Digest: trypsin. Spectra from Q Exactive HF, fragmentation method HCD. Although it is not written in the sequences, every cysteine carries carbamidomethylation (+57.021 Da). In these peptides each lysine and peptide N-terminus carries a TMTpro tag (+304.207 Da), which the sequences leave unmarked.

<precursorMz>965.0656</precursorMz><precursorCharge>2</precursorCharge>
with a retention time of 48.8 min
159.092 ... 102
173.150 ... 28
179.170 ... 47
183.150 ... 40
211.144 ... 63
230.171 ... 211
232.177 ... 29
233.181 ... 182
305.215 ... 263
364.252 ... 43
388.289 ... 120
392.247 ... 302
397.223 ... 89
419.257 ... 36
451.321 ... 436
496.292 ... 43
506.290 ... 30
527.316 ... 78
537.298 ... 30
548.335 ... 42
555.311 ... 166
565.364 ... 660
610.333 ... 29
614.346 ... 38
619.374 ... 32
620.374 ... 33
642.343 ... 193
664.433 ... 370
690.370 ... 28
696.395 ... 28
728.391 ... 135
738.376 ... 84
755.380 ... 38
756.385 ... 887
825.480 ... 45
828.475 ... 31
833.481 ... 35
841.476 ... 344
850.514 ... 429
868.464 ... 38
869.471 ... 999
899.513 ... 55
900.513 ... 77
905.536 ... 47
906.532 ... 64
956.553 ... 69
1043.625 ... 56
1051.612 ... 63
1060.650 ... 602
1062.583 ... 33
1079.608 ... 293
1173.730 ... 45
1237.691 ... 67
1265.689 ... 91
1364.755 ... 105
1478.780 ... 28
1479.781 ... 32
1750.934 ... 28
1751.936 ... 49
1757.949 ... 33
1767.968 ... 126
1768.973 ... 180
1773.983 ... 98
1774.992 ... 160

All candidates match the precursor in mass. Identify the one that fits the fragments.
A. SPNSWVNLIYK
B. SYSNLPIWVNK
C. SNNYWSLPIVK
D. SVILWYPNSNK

Best fit: B
The counts of b and y ions that match are 5 for A, 14 for B, 4 for C and 5 for D.

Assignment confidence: 90%
Ion assignments: 159.092 [Imm-W], 183.150 [internal LP-CO], 211.144 [internal LP], 305.215 [whole tag], 364.252 [a1], 392.247 [b1], 397.223 [internal PIW], 451.321 [y1], 496.292 [internal PIWV], 527.316 [a2], 537.298 [b2-H2O], 548.335 [y2-NH3], 555.311 [b2], 565.364 [y2], 610.333 [internal PIWVN], 614.346 [a3], 642.343 [b3], 664.433 [y3], 728.391 [a4], 738.376 [b4-H2O], 756.385 [b4], 833.481 [y4-NH3], 841.476 [a5], 850.514 [y4], 869.471 [b5], 956.553 [precursor-NH3++], 1043.625 [y6-NH3], 1051.612 [a7], 1060.650 [y6], 1062.583 [b7-NH3], 1079.608 [b7], 1173.730 [y7], 1237.691 [a8], 1265.689 [b8], 1364.755 [b9]